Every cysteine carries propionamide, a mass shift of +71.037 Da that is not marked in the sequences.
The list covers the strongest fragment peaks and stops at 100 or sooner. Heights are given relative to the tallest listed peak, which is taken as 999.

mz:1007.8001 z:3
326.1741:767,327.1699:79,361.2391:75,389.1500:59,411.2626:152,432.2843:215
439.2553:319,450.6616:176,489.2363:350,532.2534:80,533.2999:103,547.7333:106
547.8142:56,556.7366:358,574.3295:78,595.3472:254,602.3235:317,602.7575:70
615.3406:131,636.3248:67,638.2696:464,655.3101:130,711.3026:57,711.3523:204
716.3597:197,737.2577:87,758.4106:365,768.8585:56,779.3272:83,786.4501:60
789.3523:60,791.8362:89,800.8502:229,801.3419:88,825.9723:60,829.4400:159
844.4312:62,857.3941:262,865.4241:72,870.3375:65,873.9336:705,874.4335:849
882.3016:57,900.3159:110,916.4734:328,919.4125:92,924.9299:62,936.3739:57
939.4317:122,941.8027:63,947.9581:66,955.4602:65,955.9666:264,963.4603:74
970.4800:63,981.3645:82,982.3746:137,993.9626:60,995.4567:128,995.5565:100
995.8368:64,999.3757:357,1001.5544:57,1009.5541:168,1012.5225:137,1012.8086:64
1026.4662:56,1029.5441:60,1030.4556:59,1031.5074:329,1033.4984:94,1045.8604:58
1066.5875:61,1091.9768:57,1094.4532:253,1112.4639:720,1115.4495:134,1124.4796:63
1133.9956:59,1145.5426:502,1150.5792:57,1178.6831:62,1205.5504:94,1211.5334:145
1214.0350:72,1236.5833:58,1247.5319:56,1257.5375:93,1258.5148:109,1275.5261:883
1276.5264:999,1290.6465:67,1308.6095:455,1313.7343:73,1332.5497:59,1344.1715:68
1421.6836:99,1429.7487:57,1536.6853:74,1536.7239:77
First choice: EPSM[+15.9949]M[+15.9949]EYVLYPLDLYNDSAYYALTK
Probability: 98%
Elemental formula: C138H201N27O45S2; Calculated mass: 3020.3711 Da; Share of listed intensity explained: 56%; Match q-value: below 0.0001; Neutral mass: 3020.378 Da; Residues whose order the peaks leave open: E1-E6, P11-L12, L23-K25
Marked peaks:
* 361.24 = y3
* 432.28 = y4
* 595.35 = y5
* 758.41 = y6
* 829.44 = y7
* 916.47 = y8
* 1031.51 = y9
* 1145.54 = y10
* 1308.61 = y11
* 1421.68 = y12
* 711.35 = y12²⁺
* 1536.72 = y13
* 768.86 = y13²⁺
* 873.93 = y15²⁺
* 955.46 = y16²⁺
* 737.26 = b6
* 900.32 = b7
* 999.38 = b8
* 1112.46 = b9
* 1275.53 = b10
* 865.42 = y15-NH3²⁺
* 882.30 = b7-H2O
* 981.36 = b8-H2O
* 1094.45 = b9-H2O
* 1211.53 = b10-CH4SO
* 1257.54 = b10-H2O
* 1536.69 = b13-CH4SO
* 1247.53 = a10
* 439.26 = internal PLDL
* 489.24 = internal YPLD
* 716.36 = internal PLDLYN
* 874.43 = y15²⁺ M+1
* 1276.53 = b10 M+1

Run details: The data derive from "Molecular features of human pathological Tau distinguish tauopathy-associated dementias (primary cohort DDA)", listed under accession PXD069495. Organism(s): Homo sapiens. Cortex homogenised, sarkosyl-insoluble fraction isolated by ultracentrifugation, FASP trypsin digestion with acrylamide alkylation, C18 desalting; nanoElute C18 90 min gradient on timsTOF Pro in DDA-PASEF mode. The sample: material: cerebral cortex; clinical group: chronic traumatic encephalopathy; extract: sarkosyl-insoluble fraction. Peptides were produced with trypsin as the protease. The instrument used was timsTOF Pro.